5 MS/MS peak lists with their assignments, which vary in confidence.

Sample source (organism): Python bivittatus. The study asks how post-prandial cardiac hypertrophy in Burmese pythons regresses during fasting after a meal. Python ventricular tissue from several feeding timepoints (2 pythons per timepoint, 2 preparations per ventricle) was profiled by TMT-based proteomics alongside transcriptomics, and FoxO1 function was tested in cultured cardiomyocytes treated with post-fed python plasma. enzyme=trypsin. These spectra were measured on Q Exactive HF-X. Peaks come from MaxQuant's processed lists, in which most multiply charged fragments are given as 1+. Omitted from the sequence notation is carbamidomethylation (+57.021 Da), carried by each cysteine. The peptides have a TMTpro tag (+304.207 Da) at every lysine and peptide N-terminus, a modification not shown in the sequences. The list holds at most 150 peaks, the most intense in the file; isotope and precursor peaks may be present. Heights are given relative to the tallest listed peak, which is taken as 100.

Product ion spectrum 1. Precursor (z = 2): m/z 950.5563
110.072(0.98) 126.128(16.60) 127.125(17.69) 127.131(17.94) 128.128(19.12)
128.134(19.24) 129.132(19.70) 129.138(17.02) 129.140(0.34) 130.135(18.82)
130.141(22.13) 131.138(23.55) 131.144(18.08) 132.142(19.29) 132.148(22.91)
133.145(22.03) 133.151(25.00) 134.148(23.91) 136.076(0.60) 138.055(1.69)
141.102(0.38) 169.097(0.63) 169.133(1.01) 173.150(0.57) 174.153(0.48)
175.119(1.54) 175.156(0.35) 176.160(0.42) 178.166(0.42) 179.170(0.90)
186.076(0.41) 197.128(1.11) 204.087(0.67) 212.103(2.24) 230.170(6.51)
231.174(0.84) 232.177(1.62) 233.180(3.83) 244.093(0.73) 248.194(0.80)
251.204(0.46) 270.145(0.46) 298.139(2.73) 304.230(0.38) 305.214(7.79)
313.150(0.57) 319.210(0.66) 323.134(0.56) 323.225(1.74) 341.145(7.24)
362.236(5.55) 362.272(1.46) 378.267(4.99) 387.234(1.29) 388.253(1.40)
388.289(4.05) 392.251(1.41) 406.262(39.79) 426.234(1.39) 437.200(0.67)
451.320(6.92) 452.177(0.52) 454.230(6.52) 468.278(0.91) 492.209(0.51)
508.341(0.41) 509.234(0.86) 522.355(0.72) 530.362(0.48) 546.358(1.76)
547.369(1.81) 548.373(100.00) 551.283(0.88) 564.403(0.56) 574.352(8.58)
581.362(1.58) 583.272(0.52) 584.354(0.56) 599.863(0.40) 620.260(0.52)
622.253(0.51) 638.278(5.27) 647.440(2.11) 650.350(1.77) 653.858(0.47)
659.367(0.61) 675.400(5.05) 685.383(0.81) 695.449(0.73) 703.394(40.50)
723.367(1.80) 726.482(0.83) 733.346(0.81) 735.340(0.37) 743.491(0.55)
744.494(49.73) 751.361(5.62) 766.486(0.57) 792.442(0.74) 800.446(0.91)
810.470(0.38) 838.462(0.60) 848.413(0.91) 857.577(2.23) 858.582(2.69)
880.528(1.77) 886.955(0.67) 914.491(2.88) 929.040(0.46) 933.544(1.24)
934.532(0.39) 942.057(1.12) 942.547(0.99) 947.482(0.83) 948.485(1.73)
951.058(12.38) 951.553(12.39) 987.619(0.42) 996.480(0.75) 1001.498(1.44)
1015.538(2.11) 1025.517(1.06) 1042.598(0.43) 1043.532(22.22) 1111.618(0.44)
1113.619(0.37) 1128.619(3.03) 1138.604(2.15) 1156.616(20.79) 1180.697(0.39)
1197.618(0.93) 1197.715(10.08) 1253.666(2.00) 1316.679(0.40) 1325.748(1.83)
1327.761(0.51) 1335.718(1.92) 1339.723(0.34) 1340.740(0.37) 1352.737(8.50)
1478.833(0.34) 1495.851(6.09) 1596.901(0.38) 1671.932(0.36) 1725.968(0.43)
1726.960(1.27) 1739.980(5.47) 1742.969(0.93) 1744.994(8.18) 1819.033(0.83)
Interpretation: TPAEPNEIPVPK
Match confidence: very high, 99%
Assigned peaks: reporter (126.128), reporter (127.125), reporter (127.131), reporter (128.128), reporter (128.134), reporter (129.132), reporter (129.138), reporter (129.140), reporter (130.135), reporter (130.141), reporter (131.138), reporter (131.144), reporter (132.142), reporter (132.148), reporter (133.145), reporter (133.151), reporter (134.148), PA-CO internal (141.102), PA internal (169.097), PV-CO internal (169.133), PV internal (197.128), PN internal (212.103), NE internal (244.093), PAE internal (298.139), cleaved tag (305.214), EPN-H2O internal (323.134), EPN internal (341.145), a1 (378.267), b1 (406.262), y1 (451.320), PNEI internal (454.230), PAEPN internal (509.234), y2-H2O (530.362), a3 (546.358), y2 (548.373), PNEIP internal (551.283), b3 (574.352), PAEPNE internal (638.278), y3 (647.440), PNEIPV internal (650.350), a4 (675.400), b4-H2O (685.383), b4 (703.394), y4-H2O (726.482), y4 (744.494), b5 (800.446), y5 (857.577), b6 (914.491), a7 (1015.538), b7-H2O (1025.517), b7 (1043.532), a8 (1128.619), b8-H2O (1138.604), b8 (1156.616), y8-NH3 (1180.697), y8 (1197.715), b9 (1253.666), b10-NH3 (1335.718), b10 (1352.737)

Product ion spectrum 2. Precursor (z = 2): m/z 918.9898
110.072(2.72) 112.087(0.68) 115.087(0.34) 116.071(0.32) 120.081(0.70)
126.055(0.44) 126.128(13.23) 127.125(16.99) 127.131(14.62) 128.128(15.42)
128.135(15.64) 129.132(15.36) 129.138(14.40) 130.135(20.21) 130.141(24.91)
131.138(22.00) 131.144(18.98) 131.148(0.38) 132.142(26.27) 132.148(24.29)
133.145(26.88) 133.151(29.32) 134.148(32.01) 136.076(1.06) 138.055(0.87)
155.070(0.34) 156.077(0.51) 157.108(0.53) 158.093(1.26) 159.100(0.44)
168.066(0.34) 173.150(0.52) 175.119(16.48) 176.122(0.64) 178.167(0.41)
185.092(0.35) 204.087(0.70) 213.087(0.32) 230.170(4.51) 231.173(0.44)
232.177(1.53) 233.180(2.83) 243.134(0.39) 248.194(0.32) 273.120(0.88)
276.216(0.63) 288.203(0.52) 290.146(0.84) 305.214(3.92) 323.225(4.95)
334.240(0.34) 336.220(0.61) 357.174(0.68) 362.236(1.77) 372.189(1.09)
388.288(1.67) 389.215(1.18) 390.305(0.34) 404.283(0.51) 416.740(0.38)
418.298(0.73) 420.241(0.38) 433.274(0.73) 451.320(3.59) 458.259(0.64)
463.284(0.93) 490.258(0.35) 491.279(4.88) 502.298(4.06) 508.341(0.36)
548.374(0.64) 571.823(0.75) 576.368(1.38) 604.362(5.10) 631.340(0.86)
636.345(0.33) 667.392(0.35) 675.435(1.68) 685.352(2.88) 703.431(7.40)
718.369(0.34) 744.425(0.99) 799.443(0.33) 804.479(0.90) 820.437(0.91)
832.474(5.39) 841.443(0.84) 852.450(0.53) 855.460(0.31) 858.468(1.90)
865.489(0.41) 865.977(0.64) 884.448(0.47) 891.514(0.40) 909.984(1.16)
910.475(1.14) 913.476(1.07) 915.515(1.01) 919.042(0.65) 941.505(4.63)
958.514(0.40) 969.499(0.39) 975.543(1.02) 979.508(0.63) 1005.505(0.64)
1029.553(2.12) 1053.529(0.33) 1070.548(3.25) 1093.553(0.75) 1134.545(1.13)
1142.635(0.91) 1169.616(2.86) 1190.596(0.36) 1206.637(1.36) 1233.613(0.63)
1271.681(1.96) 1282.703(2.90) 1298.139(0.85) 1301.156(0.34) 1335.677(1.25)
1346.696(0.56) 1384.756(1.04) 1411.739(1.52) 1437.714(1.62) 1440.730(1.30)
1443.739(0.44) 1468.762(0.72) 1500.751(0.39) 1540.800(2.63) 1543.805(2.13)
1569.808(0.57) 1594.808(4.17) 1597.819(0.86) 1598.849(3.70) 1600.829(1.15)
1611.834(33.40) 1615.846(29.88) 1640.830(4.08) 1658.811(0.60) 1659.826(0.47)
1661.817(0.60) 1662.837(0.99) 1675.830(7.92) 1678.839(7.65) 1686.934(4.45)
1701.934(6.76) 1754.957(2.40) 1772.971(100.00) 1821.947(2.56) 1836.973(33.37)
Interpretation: GELVEM(+15.99)NLEIVDR
Match confidence: very high, 99%
Assigned peaks: imm R-NH3 (112.087), reporter (126.128), reporter (127.125), reporter (127.131), reporter (128.128), reporter (128.135), reporter (129.132), reporter (129.138), reporter (130.135), reporter (130.141), reporter (131.138), reporter (131.144), reporter (131.148), reporter (132.142), reporter (132.148), reporter (133.145), reporter (133.151), reporter (134.148), y1-H2O (157.108), y1-NH3 (158.093), y1 (175.119), y1 M+1 (176.122), y2-NH3 (273.120), y2 (290.146), cleaved tag (305.214), a1 (334.240), b1 (362.236), y3-NH3 (372.189), y3 (389.215), a2 (463.284), b2 (491.279), y4 (502.298), a3 (576.368), b3 (604.362), y5 (631.340), a4 (675.435), b4 (703.431), y6 (744.425), a5 (804.479), b5 (832.474), y7-NH3 (841.443), y7 (858.468), p-H2O²⁺ (909.984), b6-CH4SO (915.515), y8-CH4SO (941.505), b6 (979.508), y8 (1005.505), b7-CH4SO (1029.553), y9-CH4SO (1070.548), b7 (1093.553), y9 (1134.545), b8-CH4SO (1142.635), y10-CH4SO (1169.616), b8 (1206.637), y10 (1233.613), b9-CH4SO (1271.681), y11-CH4SO (1282.703), b9 (1335.677), y11 (1346.696), b10-CH4SO (1384.756), y12-CH4SO (1411.739), p (1836.973)

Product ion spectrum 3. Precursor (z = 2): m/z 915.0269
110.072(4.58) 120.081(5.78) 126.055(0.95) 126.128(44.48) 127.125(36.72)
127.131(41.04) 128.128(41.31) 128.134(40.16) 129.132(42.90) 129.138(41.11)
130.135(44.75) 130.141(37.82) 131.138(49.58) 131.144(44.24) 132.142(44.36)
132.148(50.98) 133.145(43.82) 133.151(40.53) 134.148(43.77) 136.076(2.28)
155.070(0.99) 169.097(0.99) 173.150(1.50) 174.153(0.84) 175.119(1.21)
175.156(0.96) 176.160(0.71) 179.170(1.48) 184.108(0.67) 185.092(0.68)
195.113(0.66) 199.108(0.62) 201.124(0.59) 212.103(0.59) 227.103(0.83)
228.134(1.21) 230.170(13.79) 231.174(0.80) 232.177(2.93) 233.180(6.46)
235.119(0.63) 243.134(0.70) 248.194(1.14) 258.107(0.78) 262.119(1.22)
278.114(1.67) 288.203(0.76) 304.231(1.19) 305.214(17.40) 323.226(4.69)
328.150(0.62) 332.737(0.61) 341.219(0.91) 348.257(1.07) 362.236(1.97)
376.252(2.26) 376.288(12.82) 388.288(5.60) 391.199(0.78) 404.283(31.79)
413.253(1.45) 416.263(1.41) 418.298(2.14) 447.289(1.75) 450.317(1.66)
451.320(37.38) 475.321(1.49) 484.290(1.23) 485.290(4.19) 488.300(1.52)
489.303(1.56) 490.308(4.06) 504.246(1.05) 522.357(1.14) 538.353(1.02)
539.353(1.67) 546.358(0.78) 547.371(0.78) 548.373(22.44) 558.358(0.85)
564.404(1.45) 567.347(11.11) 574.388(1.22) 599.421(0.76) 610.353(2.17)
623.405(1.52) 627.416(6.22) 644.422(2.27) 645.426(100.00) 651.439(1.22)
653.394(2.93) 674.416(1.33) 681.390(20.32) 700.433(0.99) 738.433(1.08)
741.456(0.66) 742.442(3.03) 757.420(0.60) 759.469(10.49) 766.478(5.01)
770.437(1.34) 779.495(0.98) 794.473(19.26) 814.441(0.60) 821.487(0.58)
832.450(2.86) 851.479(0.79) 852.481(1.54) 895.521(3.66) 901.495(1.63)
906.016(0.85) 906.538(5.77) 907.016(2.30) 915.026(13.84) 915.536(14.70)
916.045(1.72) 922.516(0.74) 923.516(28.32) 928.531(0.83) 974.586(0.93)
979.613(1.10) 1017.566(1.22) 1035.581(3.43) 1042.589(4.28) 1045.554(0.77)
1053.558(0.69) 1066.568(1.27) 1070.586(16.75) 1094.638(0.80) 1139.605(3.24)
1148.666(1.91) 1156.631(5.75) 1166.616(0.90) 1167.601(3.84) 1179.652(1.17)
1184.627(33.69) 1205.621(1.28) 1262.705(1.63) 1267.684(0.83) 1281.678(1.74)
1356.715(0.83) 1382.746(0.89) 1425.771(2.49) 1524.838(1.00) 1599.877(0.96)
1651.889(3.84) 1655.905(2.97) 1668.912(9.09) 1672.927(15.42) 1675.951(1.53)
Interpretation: VYNLEFNPPK
Match confidence: very high, 99%
Assigned peaks: imm F (120.081), reporter (126.128), reporter (127.125), reporter (127.131), reporter (128.128), reporter (128.134), reporter (129.132), reporter (129.138), reporter (130.135), reporter (130.141), reporter (131.138), reporter (131.144), reporter (132.142), reporter (132.148), reporter (133.145), reporter (133.151), reporter (134.148), imm Y (136.076), NP-CO internal (184.108), PP internal (195.113), NP internal (212.103), NL internal (228.134), LE internal (243.134), FN internal (262.119), YN internal (278.114), cleaved tag (305.214), a1 (376.288), YNL internal (391.199), b1 (404.283), y1 (451.320), NLEF internal (504.246), a2 (539.353), y2 (548.373), b2 (567.347), y3-H2O (627.416), y3 (645.426), a3 (653.394), b3 (681.390), y4-H2O (741.456), y4-NH3 (742.442), y4 (759.469), a4 (766.478), b4 (794.473), a5 (895.521), p-H2O²⁺ (906.016), y5 (906.538), p²⁺ (915.026), b5 (923.516), y6-H2O (1017.566), y6 (1035.581), a6 (1042.589), b6-NH3 (1053.558), b6 (1070.586), y7 (1148.666), a7 (1156.631), b7-H2O (1166.616), b7-NH3 (1167.601), b7 (1184.627), y8 (1262.705), b8 (1281.678), y9 (1425.771)

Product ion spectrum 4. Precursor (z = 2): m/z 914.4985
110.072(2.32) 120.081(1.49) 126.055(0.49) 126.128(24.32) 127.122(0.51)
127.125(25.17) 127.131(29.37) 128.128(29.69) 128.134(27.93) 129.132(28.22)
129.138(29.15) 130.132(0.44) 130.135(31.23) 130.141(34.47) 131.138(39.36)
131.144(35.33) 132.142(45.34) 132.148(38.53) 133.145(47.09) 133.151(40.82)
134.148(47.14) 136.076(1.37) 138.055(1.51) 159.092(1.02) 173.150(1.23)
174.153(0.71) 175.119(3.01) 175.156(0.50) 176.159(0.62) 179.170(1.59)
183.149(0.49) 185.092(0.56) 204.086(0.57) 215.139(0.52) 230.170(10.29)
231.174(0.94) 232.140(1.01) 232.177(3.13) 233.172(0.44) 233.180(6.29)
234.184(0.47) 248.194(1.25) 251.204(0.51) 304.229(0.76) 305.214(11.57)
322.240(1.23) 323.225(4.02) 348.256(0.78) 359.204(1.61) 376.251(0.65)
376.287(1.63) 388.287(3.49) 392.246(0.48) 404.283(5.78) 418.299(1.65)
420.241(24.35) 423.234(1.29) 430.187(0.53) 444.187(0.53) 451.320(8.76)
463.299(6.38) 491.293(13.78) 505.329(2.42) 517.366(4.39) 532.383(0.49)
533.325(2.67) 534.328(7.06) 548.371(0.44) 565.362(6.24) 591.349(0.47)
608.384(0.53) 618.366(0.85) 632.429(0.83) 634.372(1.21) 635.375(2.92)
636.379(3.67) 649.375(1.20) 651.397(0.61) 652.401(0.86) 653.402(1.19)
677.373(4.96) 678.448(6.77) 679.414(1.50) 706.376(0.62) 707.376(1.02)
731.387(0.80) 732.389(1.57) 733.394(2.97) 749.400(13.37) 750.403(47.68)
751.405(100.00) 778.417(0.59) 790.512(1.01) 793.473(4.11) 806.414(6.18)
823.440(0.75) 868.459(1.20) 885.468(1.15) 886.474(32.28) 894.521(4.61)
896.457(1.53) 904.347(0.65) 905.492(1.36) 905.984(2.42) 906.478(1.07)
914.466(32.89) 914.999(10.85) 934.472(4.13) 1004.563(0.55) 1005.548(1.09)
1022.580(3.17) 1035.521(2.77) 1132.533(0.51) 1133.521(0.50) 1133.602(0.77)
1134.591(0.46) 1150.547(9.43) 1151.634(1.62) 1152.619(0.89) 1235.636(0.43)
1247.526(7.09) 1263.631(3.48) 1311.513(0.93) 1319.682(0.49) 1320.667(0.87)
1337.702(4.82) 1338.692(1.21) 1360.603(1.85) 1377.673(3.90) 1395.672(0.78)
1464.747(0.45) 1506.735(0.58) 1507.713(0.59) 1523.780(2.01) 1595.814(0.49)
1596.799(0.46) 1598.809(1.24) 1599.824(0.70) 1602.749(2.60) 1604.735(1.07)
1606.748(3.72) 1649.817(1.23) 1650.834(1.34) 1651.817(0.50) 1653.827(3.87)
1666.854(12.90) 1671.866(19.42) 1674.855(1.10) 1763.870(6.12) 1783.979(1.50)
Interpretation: WWEQTDLNK
Match confidence: very high, 99%
Assigned peaks: reporter (126.128), reporter (127.122), reporter (127.125), reporter (127.131), reporter (128.128), reporter (128.134), reporter (129.132), reporter (129.138), reporter (130.132), reporter (130.135), reporter (130.141), reporter (131.138), reporter (131.144), reporter (132.142), reporter (132.148), reporter (133.145), reporter (133.151), reporter (134.148), imm W (159.092), cleaved tag (305.214), WEQ internal (444.187), y1 (451.320), a1 (463.299), b1 (491.293), y2 (565.362), a2 (649.375), b2 (677.373), y3 (678.448), a3 (778.417), y4 (793.473), b3 (806.414), y5 (894.521), p-H2O²⁺ (905.492), p-NH3²⁺ (905.984), a4 (906.478), b4 (934.472), y6-H2O (1004.563), y6-NH3 (1005.548), y6 (1022.580), b5 (1035.521), b6-H2O (1132.533), b6-NH3 (1133.521), y7-H2O (1133.602), y7-NH3 (1134.591), b6 (1150.547), a7 (1235.636), b7 (1263.631), y8-H2O (1319.682), y8-NH3 (1320.667), y8 (1337.702), b8 (1377.673)

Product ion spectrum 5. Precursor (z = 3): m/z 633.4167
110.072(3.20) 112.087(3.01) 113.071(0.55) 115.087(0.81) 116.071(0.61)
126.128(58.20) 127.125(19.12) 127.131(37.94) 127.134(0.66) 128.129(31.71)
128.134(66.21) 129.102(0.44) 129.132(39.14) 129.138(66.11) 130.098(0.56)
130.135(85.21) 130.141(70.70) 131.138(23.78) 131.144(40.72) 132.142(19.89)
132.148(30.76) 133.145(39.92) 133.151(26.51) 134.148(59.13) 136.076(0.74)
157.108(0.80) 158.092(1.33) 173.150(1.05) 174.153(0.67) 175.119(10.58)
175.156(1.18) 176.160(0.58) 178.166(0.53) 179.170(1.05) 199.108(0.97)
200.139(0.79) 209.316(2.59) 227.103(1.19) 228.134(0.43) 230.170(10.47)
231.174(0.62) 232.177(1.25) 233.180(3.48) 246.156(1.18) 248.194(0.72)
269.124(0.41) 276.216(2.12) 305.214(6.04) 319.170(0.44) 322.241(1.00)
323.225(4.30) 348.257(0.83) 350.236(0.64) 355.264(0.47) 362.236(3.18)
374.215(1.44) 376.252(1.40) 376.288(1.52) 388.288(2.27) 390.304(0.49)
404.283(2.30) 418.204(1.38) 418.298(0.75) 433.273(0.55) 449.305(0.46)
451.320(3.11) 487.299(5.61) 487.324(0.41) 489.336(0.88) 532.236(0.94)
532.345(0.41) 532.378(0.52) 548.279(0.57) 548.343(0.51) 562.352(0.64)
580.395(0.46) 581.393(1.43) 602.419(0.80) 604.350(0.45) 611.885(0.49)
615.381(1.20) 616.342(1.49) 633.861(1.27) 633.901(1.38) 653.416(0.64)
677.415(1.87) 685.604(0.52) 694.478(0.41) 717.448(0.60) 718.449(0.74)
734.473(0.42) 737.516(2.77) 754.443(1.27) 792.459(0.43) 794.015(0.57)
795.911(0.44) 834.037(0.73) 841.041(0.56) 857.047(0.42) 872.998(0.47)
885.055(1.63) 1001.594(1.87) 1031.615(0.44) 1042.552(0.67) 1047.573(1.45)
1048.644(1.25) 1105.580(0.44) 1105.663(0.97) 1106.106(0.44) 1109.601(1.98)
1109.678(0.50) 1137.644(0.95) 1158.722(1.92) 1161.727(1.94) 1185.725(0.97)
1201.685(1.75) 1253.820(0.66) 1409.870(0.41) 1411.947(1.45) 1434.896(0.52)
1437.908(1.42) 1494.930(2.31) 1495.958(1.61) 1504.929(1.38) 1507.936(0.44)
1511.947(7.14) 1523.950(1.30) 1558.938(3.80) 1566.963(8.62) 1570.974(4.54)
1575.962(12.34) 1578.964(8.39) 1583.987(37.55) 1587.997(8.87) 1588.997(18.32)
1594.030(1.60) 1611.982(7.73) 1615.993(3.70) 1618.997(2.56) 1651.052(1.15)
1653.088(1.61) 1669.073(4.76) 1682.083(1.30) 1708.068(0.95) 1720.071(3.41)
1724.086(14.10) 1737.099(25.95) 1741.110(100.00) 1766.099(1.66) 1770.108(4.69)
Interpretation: KIKELQAR
Match confidence: low, 45%
Alternative assignments: KLKELQAR (low, 45%)
Assigned peaks for the leading candidate: imm R-NH3 (112.087), reporter (126.128), reporter (127.125), reporter (127.131), reporter (127.134), reporter (128.129), reporter (128.134), reporter (129.132), reporter (129.138), reporter (130.135), reporter (130.141), reporter (131.138), reporter (131.144), reporter (132.142), reporter (132.148), reporter (133.145), reporter (133.151), reporter (134.148), y1-H2O (157.108), y1-NH3 (158.092), y1 (175.119), y2 (246.156), cleaved tag (305.214), y3 (374.215), y4 (487.299), y5 (616.342), b1 (737.516), y6-NH3 (1031.615), y6 (1048.644), y7 (1161.727), b4 (1411.947), b6 (1653.088)